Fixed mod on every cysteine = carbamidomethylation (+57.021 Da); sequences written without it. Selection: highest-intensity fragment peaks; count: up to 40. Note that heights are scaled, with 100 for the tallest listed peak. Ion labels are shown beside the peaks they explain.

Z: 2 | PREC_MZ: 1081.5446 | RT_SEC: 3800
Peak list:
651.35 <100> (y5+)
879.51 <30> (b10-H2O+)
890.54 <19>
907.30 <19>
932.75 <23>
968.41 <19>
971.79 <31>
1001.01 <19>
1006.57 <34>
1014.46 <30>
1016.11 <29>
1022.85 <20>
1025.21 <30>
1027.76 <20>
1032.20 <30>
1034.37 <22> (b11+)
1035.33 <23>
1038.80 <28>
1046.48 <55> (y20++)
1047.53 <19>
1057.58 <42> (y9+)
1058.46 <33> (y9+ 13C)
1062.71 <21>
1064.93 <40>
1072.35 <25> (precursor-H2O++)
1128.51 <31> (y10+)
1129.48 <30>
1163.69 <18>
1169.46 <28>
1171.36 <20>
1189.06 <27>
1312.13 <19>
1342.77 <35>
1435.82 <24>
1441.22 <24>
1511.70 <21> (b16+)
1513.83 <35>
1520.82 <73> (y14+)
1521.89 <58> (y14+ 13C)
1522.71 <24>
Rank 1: AGLVGEDGPTHAGSFDLSYLR (confidence 0.65); else AGLVGEDGPTHAGSFDISYLR (confidence 0.25)
The sequence fits with Ile and with Leu.
Measured neutral mass: 2161.075 Da

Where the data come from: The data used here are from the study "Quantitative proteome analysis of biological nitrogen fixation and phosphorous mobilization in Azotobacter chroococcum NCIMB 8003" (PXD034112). Sample details: organism: Azotobacter chroococcum; strain: NCIMB 8003; material: cells. Digest: trypsin. Data were collected with CID fragmentation on Orbitrap Fusion. MS2 resolution: low (0.5 m/z tolerance).